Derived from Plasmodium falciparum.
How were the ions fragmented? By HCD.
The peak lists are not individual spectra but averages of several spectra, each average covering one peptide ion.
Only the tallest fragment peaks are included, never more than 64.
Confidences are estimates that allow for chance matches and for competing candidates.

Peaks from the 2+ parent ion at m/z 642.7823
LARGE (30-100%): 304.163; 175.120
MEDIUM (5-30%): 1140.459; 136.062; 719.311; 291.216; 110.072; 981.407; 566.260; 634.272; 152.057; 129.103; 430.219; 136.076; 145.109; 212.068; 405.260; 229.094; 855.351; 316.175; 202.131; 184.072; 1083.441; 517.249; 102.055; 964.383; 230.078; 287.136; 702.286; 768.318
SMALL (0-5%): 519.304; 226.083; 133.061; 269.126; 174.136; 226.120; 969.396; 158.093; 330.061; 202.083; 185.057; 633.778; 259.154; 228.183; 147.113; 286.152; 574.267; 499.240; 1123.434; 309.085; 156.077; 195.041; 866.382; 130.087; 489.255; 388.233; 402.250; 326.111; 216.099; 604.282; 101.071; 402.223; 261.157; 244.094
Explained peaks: 175.12 (y(1) +R), 304.16 (y(2) +E), 566.26 (y(4) +FD), 768.32 (y(6) +SD), 855.35 (y(7) +S), 969.40 (y(8) +N), 1083.44 (y(9) +N), 202.13 (b(1) +(itraq4)-G), 316.18 (b(2) +N), 430.22 (b(3) +N), 517.25 (b(4) +S), 604.28 (b(5) +S), 719.31 (b(6) +D), 866.38 (b(7) +F), 981.41 (b(8) +D), 158.09 (y(1)-NH3), 286.15 (y(2)-H2O), 287.14 (y(2)-NH3), 499.24 (b(4)-H2O), 702.29 (b(6)-NH3), 964.38 (b(8)-NH3), 174.14 (a(1)), 402.22 (a(3)), 489.26 (a(4)), 633.78 (parent-H2O++), 634.27 (parent-NH3++), 184.07 (internal NS-H2O), 202.08 (internal NS), 229.09 (internal NN), 102.06 (imm(E)), 145.11 (intact tag)
Match: (itraq4)-GNNSSDFDER
Assignment confidence: confident, 99%
Modified residues: an iTRAQ 4-plex tag on the N-terminus
Theoretical neutral mass: 1283.5500 Da
Backbone bonds with an ion: 9 of 9